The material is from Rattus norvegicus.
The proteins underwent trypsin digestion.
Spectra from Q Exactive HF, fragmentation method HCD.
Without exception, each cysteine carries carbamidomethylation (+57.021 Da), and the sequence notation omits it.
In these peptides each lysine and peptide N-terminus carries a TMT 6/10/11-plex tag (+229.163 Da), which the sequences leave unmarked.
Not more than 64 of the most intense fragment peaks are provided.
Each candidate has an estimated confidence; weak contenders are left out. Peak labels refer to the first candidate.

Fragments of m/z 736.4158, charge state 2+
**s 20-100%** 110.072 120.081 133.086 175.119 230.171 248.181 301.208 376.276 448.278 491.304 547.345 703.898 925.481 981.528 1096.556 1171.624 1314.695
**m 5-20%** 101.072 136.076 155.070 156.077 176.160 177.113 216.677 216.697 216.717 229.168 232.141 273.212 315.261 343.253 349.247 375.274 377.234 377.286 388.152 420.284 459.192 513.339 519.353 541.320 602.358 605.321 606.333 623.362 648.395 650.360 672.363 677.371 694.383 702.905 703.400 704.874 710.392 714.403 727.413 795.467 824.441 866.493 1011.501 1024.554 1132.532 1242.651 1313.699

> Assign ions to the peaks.
120.081  imm. F
230.171  cleaved tag
273.212  a1
301.208  b1
376.276  y1
420.284  a2
448.278  b2
491.304  y2
519.353  a3
547.345  b3
606.333  y3
648.395  b4
677.371  y4
727.413  prec-18^2+
795.467  b5
824.441  y5
866.493  b6
925.481  y6
981.528  b7
1024.554  y7
1096.556  b8
1171.624  y8

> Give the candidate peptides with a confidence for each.
AFVTFADDK
P(correct): 0.99

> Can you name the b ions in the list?
b1, b2, b3, b4, b5, b6, b7 and b8.